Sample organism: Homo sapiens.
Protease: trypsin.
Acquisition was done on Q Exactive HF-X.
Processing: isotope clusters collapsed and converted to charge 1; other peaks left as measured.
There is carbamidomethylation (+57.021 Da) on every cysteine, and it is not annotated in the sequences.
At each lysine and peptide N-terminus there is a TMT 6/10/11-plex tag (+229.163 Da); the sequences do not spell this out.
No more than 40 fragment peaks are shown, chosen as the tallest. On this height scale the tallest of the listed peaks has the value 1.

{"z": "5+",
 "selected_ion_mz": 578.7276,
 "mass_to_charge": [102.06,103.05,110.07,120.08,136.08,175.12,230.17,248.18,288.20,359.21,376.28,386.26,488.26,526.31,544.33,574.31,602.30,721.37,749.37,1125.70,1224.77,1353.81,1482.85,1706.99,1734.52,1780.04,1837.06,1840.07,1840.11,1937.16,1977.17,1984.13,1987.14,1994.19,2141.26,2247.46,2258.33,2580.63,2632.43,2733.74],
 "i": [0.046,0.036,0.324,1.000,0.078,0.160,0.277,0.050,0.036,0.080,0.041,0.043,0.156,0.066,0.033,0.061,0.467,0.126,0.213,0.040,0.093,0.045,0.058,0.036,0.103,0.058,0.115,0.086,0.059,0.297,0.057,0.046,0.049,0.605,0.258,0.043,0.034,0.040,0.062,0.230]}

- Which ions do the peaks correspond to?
  175.12 [y1 +R] | 288.20 [y2 +I] | 526.31 [y4 +TH] | 1125.70 [y7 +KLE] | 1224.77 [y8 +V] | 1353.81 [y9 +E] | 1482.85 [y10 +E] | 1840.11 [y11 +K] | 1937.16 [y12 +P] | 1994.19 [y13 +G] | 2141.26 [y14 +F] | 359.21 [b1 +E] | 488.26 [b2 +E] | 602.30 [b3 +N] | 749.37 [b4 +F] | 1977.17 [y13-NH3] | 574.31 [a3] | 721.37 [a4] | 102.06 [imm E] | 110.07 [imm H] | 120.08 [imm F] | 230.17 [cleaved tag]

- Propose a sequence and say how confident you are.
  {"EENFFGPKEEVKLETHIR": "high, 99%"}

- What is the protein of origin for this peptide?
  Insulin-like growth factor 2 mRNA-binding protein 1 (IGF2BP1, Q9NZI8), residues 476 to 493.

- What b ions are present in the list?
  b1, b2, b3 and b4.

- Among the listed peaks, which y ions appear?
  y1, y2, y4, y7, y8, y9, y10, y11, y12, y13 and y14.